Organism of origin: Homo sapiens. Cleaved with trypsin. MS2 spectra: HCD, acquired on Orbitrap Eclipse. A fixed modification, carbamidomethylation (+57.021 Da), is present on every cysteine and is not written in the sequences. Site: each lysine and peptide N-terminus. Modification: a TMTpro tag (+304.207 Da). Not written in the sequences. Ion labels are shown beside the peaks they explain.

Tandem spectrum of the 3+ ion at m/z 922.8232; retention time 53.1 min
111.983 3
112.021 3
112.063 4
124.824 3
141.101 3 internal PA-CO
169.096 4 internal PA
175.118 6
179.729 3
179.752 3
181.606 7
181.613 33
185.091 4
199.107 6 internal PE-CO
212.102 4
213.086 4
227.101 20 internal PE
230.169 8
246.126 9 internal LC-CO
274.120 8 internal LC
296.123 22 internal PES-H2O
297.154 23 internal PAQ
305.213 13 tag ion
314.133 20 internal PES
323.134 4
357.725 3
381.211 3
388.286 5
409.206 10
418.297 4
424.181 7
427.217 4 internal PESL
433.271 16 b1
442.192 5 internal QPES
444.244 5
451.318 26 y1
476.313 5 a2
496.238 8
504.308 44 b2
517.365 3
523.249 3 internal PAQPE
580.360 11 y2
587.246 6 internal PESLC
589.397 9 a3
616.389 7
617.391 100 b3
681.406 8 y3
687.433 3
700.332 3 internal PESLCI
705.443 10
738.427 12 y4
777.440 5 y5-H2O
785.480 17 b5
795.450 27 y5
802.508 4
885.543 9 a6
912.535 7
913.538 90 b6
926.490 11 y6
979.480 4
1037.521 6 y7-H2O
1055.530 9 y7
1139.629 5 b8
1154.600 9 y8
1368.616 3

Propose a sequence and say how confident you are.
QALPAQPESLCIVEMGGTEK
Confidence: confident

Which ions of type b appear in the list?
b1, b2, b3, b5, b6 and b8.